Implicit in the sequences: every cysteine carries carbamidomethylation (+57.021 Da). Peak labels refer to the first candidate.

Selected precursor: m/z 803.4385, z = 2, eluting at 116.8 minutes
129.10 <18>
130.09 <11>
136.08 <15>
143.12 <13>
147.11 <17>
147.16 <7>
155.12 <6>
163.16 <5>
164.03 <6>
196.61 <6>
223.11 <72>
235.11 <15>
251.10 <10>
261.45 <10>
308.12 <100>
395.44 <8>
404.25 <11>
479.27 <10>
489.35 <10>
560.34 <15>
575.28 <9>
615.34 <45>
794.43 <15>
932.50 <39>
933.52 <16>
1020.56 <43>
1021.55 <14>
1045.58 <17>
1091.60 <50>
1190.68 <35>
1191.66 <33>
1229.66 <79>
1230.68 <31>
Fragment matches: 147.11 [y1 +K]; 489.35 [y4 +TLK]; 933.52 [y8]; 1020.56 [y9 +S]; 1091.60 [y10 +A]; 1190.68 [y11 +V]; 129.10 [y1-18]; 130.09 [y1-17]; 143.12 [a2]; 794.43 [precursor-18^2]
Proposed sequence: GLSGTVASLDSETLKK
Match confidence: 90%
Lower-ranked matches: n/a
Precursor mass error: +0.2 ppm | Share of listed intensity explained: 29% | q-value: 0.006 | Observed mass: 1604.862 Da | Residues the ladder does not order: G1-T5, L9-E12, T13-K15

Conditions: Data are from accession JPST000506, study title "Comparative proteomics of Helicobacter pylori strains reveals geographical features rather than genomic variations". Sample details: organism: Helicobacter pylori. Proteins were digested with trypsin.